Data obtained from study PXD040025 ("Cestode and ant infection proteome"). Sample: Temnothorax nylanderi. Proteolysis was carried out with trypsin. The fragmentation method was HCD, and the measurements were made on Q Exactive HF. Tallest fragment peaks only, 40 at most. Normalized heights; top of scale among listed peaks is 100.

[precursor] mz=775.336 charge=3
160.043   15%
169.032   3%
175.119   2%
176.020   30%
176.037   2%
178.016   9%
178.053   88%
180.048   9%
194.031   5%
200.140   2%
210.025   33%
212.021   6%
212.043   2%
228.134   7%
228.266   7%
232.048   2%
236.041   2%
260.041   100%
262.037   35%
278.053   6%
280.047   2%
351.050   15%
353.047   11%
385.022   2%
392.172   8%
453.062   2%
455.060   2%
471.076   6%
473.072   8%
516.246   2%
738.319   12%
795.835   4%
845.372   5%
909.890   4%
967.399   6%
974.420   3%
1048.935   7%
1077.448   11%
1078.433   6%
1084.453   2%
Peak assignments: y1 175.119 | y3 392.172 | y8 974.420 | y12(2+) 738.319 | y13(2+) 795.835 | y14(2+) 845.372 | y15(2+) 909.890 | y16(2+) 967.399 | y17(2+) 1048.935 | y18(2+) 1077.448 | b2 228.134 | a2 200.140
Candidate: [Carbamidomethyl]-LGYDEVDGQC[Carbamidomethyl]RPIC[Carbamidomethyl]PDGC[Carbamidomethyl]R
Chance of being right: 35%
Also possible: n/a